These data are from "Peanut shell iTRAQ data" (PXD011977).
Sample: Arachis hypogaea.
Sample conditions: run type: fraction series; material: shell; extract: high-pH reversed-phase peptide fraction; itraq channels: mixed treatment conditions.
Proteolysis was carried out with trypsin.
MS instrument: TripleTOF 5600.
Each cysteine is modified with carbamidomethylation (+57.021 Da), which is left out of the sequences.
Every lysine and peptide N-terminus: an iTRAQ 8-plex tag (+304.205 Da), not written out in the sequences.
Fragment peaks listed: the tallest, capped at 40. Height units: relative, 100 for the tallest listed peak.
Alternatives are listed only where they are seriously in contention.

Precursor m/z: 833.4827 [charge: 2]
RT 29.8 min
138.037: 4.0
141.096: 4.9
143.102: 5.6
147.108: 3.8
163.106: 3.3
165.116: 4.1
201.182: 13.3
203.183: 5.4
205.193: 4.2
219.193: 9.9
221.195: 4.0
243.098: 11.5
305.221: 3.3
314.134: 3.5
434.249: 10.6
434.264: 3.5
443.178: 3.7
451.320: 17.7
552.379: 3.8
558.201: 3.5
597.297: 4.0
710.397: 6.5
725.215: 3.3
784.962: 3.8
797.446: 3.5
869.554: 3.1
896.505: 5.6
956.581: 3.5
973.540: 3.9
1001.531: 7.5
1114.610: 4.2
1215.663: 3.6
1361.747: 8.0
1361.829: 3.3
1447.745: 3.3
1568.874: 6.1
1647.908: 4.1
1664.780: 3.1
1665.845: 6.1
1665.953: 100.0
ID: EYLSGFITK
Estimated confidence: 99%
Mods: only the fixed ones; Theoretical neutral mass: 1664.9599 Da; Mass error: -5.4 ppm; Matched intensity: 22%; Bond coverage: 6 of 8; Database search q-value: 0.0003; Species: Arachis hypogaea; Measured neutral mass: 1664.951 Da; Stretches of unproven order: Y2-L3, G5-F6
Peak assignments: 434.249 -> b1 | 451.320 -> y1 | 552.379 -> y2 | 710.397 -> b3 | 797.446 -> b4 | 869.554 -> y5 | 956.581 -> y6 | 973.540 -> a6 | 1001.531 -> b6 | 1114.610 -> b7 | 1215.663 -> b8